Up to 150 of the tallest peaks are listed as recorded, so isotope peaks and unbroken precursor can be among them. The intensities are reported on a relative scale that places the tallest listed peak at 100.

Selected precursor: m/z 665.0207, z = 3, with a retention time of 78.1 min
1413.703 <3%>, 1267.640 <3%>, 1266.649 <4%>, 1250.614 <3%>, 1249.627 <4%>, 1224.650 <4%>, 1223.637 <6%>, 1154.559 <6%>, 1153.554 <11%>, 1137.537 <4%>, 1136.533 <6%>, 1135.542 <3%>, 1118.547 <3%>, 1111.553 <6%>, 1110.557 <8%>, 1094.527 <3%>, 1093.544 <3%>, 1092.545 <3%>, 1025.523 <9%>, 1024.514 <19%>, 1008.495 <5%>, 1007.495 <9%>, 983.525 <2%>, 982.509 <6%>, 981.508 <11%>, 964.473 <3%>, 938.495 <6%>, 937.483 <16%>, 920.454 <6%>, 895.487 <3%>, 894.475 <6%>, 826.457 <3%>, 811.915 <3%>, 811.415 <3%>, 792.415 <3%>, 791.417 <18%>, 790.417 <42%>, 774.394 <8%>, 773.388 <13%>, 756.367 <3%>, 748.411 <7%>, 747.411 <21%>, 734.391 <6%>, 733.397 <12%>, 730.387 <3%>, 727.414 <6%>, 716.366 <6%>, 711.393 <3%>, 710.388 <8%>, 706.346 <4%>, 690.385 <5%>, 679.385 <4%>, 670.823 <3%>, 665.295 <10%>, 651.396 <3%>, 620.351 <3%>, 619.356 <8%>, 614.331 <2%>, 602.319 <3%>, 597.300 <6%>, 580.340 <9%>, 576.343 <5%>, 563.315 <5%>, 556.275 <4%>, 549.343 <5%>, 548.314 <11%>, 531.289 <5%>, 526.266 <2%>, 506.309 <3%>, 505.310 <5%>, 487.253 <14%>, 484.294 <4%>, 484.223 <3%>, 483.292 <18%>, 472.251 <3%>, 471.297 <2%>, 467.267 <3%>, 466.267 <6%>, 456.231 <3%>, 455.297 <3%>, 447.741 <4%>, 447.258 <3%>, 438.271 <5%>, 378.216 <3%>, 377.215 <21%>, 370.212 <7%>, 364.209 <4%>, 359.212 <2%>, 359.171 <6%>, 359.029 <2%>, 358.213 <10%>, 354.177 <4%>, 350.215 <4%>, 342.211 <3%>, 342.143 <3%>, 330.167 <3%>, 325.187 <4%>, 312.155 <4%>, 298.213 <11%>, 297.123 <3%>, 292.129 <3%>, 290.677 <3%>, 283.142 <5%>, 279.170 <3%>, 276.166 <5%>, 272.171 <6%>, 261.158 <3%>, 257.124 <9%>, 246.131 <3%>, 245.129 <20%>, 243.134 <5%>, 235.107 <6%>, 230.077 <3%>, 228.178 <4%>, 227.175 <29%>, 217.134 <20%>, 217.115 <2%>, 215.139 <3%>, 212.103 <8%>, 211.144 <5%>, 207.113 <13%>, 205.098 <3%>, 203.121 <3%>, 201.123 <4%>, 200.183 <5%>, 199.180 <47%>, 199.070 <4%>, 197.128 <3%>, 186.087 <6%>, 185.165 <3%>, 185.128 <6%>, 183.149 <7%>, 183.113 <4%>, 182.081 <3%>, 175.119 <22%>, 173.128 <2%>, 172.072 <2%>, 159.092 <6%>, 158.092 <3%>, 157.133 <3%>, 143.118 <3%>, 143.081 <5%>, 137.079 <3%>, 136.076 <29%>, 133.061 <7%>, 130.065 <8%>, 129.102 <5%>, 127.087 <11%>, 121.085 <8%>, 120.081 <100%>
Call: ILAANPFLESFGNAK[Carbamyl]TTR
Confidence: 0.90
Other candidates: none close
Modified residues: carbamylation on K15 | Formula: C89H141N25O27 | Calculated monoisotopic mass: 1992.0429 Da | Precursor mass error: -1.3 ppm | Intensity explained: 66% | Backbone bonds with an ion: 15 of 17 | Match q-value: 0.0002 | From protein: Myosin (PTSG_02918, F2U3Q4) | Location: 183-200 | Taxon: Salpingoeca rosetta | Measured neutral mass: 1992.040 Da
Peak labels: 120.08 immonium F, 121.09 immonium F isotope, 143.08 internal AA, 157.13 internal LA-CO, 158.09 y1-NH3+, 172.07 internal GN, 175.12 y1+, 185.13 internal LA, 186.09 internal AN, 199.18 a2+, 200.18 a2+ isotope, 205.10 internal FG, 207.11 internal SF-CO, 212.10 internal NP, 215.14 internal LE-CO, 217.13 internal PF-CO, 227.18 b2+, 228.18 b2+ isotope, 235.11 internal SF, 243.13 internal LE, 245.13 internal PF, 246.13 internal PF isotope, 257.12 internal AAN, 261.16 internal FL, 276.17 y2+, 283.14 internal ANP, 292.13 internal SFG, 298.21 b3+, 312.16 internal LES-H2O, 330.17 internal LES, 354.18 internal AANP, 358.21 internal PFL, 359.17 internal NPF, 377.22 y3+, 378.22 y3+ isotope, 455.30 a5+, 466.27 b5-NH3+, 467.27 b5-NH3+ isotope, 483.29 b5+, 484.29 b5+ isotope, 487.25 internal PFLE, 531.29 y4-NH3+, 548.31 y4+, 563.32 b6-NH3+, 580.34 b6+, 602.32 y5-NH3+, 619.36 y5+, 710.39 b7-NH3+, 711.39 b7-NH3+ isotope, 716.37 y6-NH3+, 727.41 b7+, 733.40 y6+, 773.39 y7-NH3+, 774.39 y7-NH3+ isotope, 790.42 y7+, 791.42 y7+ isotope, 792.42 y7+ 2nd isotope, 920.45 y8-NH3+, 937.48 y8+, 938.50 y8+ isotope, 1007.50 y9-NH3+, 1008.50 y9-NH3+ isotope, 1024.51 y9+, 1025.52 y9+ isotope, 1135.54 y10-H2O+, 1136.53 y10-NH3+, 1137.54 y10-NH3+ isotope, 1153.55 y10+, 1154.56 y10+ isotope, 1249.63 y11-NH3+, 1266.65 y11+, 1413.70 y12+

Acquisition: Enzymatic digestion was performed using trypsin.